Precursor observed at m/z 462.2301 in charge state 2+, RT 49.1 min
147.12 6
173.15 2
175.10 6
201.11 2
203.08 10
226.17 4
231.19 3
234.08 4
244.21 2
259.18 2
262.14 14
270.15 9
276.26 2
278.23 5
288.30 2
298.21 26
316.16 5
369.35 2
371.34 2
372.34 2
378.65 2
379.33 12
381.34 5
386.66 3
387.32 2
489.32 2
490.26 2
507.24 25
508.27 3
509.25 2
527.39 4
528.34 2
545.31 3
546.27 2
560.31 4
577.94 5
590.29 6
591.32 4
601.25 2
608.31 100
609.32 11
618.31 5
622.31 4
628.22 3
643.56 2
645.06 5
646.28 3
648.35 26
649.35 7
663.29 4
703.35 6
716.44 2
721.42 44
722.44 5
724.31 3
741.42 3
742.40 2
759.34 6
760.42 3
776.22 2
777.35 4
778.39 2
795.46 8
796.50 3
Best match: DSLTQTMK
Certainty: 60%
Could also be: DSLTTQMK (confidence 40%)
Fragment annotation (best match):
y1: 147.12
y2: 278.23
y3: 379.33
y4: 507.24
y5: 608.31
y6: 721.42
b2: 203.08
b3: 316.16
b5: 545.31
b7: 777.35
y4-H2O: 489.32
y4-NH3: 490.26
y5-H2O: 590.29
y6-H2O: 703.35
b3-H2O: 298.21
b6-H2O: 628.22
b7-H2O: 759.34
a2: 175.10
y4+i: 508.27
y5+i: 609.32
y6+i: 722.44
b7+i: 778.39

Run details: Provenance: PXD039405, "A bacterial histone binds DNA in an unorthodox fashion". The sample: organism: Bdellovibrio bacteriovorus; material: cells; extract: sucrose gradient top fraction (soluble cytosolic proteins); method: LTQ Orbitrap Velos, CID, 120 min stepped gradient. Digestion protease: trypsin. MS2 fragmentation method: CID. Fragment masses are of low resolution, good to about 0.5 m/z.